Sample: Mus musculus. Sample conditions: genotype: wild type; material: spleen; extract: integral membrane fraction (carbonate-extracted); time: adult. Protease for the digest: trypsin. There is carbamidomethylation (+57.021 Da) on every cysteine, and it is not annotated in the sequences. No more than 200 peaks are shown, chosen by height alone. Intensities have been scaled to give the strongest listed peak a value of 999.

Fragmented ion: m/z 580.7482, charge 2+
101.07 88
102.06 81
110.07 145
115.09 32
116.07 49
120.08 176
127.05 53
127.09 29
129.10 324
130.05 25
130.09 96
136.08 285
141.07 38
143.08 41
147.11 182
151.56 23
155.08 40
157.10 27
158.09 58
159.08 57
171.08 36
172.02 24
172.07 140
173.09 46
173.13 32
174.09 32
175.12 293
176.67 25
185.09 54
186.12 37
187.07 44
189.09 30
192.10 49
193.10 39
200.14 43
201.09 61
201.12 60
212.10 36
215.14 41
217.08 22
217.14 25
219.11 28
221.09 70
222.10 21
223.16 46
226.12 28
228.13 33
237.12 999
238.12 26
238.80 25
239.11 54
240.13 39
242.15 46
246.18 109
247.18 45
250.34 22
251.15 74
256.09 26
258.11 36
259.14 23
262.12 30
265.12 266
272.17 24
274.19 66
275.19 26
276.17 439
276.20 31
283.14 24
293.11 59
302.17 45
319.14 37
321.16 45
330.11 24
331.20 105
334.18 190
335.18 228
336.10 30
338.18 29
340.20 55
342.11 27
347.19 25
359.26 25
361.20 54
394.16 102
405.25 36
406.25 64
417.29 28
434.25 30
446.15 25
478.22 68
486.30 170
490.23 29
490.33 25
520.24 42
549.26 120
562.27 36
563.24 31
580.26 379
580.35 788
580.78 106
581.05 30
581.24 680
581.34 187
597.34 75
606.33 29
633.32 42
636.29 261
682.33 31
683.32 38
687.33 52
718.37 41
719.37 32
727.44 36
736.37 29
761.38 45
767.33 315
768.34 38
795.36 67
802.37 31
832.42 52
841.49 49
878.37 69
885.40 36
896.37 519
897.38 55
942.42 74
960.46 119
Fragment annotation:
  237.12 a2
  896.37 y8
  276.17 y2
  767.33 y7
  175.12 y1
  136.08 imm(Y)
  265.12 b2
  636.29 y6
  549.26 y5
  394.16 b3
  102.06 imm(E)
  878.37 y8-H2O
  478.22 y4
  293.11 int. YE
  158.09 y1-NH3
  159.08 int. SA
  897.38 y8 M+1
  768.34 y7 M+1
  141.07 int. SA-H2O
  189.09 int. DT-CO
  238.12 a2 M+1
  259.14 y2-NH3
  217.08 int. DT
Proposed peptide: TYEMSASDTR (0.99)
PTMs: none
Monoisotopic mass: 1159.4816 Da
Precursor error: +0.3 ppm
Explained intensity: 36%
From protein: Differentially expressed in FDCP 6 (Def6, Q8C2K1)
Species: Mus musculus
Likely co-fragmented peptide: GNFNIQPNKK (2+, m/z 580.31): y1 147.11, b2 172.07, b3 319.14, y4 486.30, y6 727.44, y7 841.49